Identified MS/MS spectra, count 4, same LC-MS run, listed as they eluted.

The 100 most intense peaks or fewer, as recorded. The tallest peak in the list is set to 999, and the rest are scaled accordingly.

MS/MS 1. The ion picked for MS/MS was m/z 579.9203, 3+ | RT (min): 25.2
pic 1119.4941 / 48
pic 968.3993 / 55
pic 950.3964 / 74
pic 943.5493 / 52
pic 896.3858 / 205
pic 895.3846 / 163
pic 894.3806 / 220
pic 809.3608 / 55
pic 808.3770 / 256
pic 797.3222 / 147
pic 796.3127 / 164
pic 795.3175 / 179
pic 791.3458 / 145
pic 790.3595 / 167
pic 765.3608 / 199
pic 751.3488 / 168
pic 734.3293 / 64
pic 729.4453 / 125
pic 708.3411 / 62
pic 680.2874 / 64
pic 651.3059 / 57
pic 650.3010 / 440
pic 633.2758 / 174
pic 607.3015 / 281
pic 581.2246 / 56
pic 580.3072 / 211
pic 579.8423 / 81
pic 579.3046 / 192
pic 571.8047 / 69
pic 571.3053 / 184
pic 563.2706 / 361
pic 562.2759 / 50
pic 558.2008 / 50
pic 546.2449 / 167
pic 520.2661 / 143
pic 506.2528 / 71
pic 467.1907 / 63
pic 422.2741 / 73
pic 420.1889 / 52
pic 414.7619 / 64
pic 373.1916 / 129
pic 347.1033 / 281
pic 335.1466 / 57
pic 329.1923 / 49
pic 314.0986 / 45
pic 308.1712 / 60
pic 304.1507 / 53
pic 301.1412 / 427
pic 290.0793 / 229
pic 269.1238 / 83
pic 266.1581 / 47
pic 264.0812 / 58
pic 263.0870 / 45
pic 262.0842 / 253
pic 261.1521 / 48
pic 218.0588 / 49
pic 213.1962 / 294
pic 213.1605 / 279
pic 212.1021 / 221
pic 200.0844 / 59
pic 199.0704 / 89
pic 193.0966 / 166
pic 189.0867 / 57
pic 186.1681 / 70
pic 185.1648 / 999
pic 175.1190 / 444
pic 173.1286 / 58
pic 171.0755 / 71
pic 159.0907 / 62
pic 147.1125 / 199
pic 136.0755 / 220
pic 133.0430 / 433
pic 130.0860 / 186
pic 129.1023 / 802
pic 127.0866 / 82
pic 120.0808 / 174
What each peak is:
175.1190  y1 +R
506.2528  y3 +C(+57.02)K(+43.01)
563.2706  y4 +G
650.3010  y5 +S
751.3488  y6 +T
808.3770  y7 +G
968.3993  y8 +C(+57.02)
213.1605  b2 +VI
373.1916  b3 +C(+57.02)
329.1923  y2-17
546.2449  y4-17
633.2758  y5-17
734.3293  y6-17
790.3595  y7-18
791.3458  y7-17
950.3964  y8-18
185.1648  a2
269.1238  int. GPN
347.1033  int. C(+57.02)EG
133.0430  immonium C(cam)
186.1681  a2 isotope
651.3059  y5 isotope
Rank 1: VIC(+57.02)EGPNC(+57.02)GTSGC(+57.02)K(+43.01)R
P(correct): 90%
Modified residues: carbamidomethylation on C3, carbamidomethylation on C8, carbamidomethylation on C13 and carbamylation on K14; Explained intensity: 40%; Taxon: Dreissena polymorpha

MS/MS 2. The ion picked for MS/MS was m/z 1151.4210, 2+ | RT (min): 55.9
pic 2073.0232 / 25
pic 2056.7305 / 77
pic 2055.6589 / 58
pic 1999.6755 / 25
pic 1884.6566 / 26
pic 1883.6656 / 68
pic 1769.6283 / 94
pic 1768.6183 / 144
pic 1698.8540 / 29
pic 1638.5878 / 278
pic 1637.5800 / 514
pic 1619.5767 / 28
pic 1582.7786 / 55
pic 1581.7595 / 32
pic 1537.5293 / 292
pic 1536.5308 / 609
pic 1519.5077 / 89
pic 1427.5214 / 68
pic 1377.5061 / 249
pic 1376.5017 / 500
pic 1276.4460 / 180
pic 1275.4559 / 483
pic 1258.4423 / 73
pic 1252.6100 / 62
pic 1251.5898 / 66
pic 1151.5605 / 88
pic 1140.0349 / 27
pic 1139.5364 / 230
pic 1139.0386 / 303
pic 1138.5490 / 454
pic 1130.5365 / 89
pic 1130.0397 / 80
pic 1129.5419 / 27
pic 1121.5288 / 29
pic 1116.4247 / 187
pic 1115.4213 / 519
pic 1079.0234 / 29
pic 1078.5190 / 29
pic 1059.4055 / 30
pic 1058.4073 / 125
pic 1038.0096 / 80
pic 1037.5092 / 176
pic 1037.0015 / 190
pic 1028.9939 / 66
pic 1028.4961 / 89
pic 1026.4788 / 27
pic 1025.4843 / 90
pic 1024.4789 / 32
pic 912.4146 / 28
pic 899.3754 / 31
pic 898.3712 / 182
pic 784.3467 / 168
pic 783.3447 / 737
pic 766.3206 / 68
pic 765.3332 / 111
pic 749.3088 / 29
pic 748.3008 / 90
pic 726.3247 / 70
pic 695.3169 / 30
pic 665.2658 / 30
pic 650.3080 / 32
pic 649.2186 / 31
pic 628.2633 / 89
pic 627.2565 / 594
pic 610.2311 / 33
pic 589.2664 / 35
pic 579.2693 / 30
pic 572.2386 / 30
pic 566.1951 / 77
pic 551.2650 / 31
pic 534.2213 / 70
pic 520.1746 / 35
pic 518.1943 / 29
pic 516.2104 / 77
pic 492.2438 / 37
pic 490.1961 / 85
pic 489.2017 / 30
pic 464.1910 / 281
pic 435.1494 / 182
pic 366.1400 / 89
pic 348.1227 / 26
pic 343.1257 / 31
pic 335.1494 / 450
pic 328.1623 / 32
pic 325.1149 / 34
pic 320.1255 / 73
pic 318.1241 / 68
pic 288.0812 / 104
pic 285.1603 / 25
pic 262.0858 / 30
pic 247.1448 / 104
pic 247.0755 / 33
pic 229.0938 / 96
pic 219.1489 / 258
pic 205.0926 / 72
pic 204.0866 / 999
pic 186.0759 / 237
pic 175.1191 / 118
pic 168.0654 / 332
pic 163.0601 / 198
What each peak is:
175.1191  y1 +R
335.1494  y2 +C(+57.02)
464.1910  y3 +E
627.2565  y4 +Y
726.3247  y5 +V
783.3447  y6 +G
898.3712  y7 +D
1058.4073  y8 +C(+57.02)
1115.4213  y9 +G
1275.4559  y10 +C(+57.02)
1376.5017  y11 +T
1536.5308  y12 +C(+57.02)
1637.5800  y13 +T
1768.6183  y14 +M
1883.6656  y15 +N(+0.98)
247.1448  b2 +VF
534.2213  b5 +GDN(+0.98)
665.2658  b6 +M
766.3206  b7 +T
1519.5077  b13
318.1241  y2-17
610.2311  y4-17
765.3332  y6-18
1258.4423  y10-17
1619.5767  y13-18
516.2104  b5-18
748.3008  b7-18
219.1489  a2
247.0755  int. N(+0.98)M
262.0858  int. TC(+57.02)
288.0812  int. GDN(+0.98)
320.1255  int. FGD
348.1227  int. N(+0.98)MT
435.1494  int. FGDN(+0.98)
628.2633  y4 isotope
749.3088  b7-18 isotope
784.3467  y6 isotope
899.3754  y7 isotope
1059.4055  y8 isotope
1116.4247  y9 isotope
1377.5061  y11 isotope
1537.5293  y12 isotope
1638.5878  y13 isotope
1769.6283  y14 isotope
1884.6566  y15 isotope
Rank 1: VFGDN(+0.98)MTC(+57.02)TC(+57.02)GC(+57.02)DGVYEC(+57.02)R
P(correct): 99%
Modified residues: deamidation on N5, carbamidomethylation on C8, carbamidomethylation on C10, carbamidomethylation on C12 and carbamidomethylation on C18; Explained intensity: 60%; Taxon: Dreissena polymorpha

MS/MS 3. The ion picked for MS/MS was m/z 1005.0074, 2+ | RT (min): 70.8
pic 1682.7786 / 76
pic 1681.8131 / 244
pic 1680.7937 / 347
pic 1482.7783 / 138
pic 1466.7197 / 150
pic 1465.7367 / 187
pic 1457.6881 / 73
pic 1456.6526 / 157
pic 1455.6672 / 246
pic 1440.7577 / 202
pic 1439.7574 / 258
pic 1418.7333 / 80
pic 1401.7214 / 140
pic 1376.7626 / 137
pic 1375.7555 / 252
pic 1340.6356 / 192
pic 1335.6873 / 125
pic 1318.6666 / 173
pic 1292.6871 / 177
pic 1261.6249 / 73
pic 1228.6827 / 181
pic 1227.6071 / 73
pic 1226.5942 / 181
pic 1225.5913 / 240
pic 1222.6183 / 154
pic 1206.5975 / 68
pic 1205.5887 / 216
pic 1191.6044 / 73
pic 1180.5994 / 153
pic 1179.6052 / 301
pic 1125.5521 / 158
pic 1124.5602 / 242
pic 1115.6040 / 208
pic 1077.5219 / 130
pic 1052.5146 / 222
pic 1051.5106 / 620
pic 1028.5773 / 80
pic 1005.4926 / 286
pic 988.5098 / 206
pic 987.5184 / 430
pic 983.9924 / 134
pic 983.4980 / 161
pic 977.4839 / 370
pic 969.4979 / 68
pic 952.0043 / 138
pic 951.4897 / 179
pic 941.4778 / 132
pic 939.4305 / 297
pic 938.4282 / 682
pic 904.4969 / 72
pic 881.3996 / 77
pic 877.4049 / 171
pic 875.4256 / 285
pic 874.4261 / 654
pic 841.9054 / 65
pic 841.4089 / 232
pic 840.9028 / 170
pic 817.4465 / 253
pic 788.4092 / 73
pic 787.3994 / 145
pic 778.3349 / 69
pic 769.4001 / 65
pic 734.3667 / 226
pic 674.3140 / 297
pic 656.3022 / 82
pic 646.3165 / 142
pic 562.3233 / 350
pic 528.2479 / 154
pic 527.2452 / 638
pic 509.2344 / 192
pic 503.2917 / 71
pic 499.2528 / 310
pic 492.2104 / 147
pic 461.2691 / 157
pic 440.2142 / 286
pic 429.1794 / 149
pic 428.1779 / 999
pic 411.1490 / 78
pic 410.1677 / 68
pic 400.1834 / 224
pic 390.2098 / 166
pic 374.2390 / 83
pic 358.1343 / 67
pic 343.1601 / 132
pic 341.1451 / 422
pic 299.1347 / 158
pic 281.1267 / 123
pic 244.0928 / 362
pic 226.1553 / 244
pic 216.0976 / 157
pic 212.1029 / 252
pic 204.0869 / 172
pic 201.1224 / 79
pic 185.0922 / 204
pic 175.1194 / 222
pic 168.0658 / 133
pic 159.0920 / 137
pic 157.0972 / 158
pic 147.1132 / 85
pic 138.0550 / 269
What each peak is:
147.1132  y1 +K
374.2390  y3 +NL
461.2691  y4 +S
562.3233  y5 +T
734.3667  y7 +GD
881.3996  y8 +M(+15.99)
938.4282  y9 +G
1051.5106  y10 +I
1222.6183  y11 +K(+43.01)
1335.6873  y12 +L
1482.7783  y13 +F
185.0922  b2 +SP
299.1347  b3 +N
428.1779  b4 +E
527.2452  b5 +V
674.3140  b6 +F
787.3994  b7 +L
874.4261  y9-64
1205.5887  y11-17
1318.6666  y12-17
1465.7367  y13-17
281.1267  b3-18
410.1677  b4-18
411.1490  b4-17
509.2344  b5-18
656.3022  b6-18
941.4778  b8-17
157.0972  a2
400.1834  a4
499.2528  a5
646.3165  a6
341.1451  int. PNE
343.1601  int. NEV
440.2142  int. PNEV
429.1794  b4 isotope
528.2479  b5 isotope
788.4092  b7 isotope
875.4256  y9-64 isotope
939.4305  y9 isotope
1052.5146  y10 isotope
1206.5975  y11-17 isotope
Rank 1: SPNEVFLK(+43.01)IGM(+15.99)GDTSNLK
P(correct): 90%
Modified residues: carbamylation on K8 and oxidation on M11; Explained intensity: 49%; Taxon: Dreissena polymorpha

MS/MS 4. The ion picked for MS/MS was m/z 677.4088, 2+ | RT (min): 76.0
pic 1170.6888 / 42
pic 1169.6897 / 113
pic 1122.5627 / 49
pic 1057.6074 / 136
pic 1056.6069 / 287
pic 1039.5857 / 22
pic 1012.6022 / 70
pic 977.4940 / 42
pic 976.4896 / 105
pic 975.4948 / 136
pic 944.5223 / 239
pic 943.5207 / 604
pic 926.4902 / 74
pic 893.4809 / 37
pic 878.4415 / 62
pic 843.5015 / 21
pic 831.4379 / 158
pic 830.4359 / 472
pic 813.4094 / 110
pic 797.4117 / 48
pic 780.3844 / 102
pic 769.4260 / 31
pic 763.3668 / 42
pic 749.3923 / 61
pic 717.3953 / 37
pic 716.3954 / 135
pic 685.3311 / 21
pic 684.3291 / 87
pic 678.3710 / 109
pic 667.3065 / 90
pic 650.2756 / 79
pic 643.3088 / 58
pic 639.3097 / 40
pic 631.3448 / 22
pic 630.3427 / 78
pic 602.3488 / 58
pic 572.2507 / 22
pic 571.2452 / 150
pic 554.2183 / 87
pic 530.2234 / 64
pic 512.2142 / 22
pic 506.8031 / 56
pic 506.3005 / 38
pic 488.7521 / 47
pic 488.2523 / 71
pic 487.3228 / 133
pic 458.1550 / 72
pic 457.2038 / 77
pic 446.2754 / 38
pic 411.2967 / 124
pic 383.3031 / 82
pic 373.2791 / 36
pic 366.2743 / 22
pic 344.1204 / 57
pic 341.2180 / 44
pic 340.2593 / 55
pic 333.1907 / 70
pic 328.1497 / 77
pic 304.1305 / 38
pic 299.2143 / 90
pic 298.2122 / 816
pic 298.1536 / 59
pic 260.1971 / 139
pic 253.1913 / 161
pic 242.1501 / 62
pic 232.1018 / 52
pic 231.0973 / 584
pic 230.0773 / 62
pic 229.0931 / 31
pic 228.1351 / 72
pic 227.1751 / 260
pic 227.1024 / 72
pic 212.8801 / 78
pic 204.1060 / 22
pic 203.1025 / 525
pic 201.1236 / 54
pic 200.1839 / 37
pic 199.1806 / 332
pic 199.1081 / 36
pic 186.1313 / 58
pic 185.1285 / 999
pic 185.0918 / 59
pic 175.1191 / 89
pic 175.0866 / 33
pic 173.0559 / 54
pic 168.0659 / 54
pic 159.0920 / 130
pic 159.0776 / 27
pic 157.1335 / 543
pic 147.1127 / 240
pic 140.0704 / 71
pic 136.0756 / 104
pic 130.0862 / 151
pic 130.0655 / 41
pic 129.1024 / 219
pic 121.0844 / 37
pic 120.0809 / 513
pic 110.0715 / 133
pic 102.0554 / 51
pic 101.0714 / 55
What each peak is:
147.1127  y1 +K
260.1971  y2 +L
373.2791  y3 +I
487.3228  y4 +N
602.3488  y5 +N(+0.98)
716.3954  y6 +N
830.4359  y7 +N
943.5207  y8 +L
1056.6069  y9 +L
1169.6897  y10 +L
185.1285  b2 +AL
298.2122  b3 +L
411.2967  b4 +L
129.1024  y1-18
130.0862  y1-17
813.4094  y7-17
926.4902  y8-17
1039.5857  y9-17
157.1335  a2
383.3031  a4
199.1806  int. LL-28
227.1751  int. LL
228.1351  int. LN
229.0931  int. NN
230.0773  int. NN(+0.98)
340.2593  int. LLL
341.2180  int. LLN
344.1204  int. NNN(+0.98)
457.2038  int. LNNN(+0.98)
186.1313  b2 isotope
200.1839  int. LL-28 isotope
299.2143  b3 isotope
717.3953  y6 isotope
831.4379  y7 isotope
944.5223  y8 isotope
1057.6074  y9 isotope
1170.6888  y10 isotope
Rank 1: ALLLLNNN(+0.98)NILK
P(correct): 95%
Modified residues: deamidation on N8; Explained intensity: 57%; Taxon: Dreissena polymorpha

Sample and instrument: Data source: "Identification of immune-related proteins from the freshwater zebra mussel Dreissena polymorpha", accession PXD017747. This sample is of Dreissena polymorpha origin. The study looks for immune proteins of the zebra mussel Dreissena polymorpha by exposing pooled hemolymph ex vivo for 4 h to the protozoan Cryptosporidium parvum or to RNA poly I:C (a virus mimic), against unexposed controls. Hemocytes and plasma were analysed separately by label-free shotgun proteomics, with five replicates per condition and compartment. Protease: trypsin. Recorded on Q Exactive HF.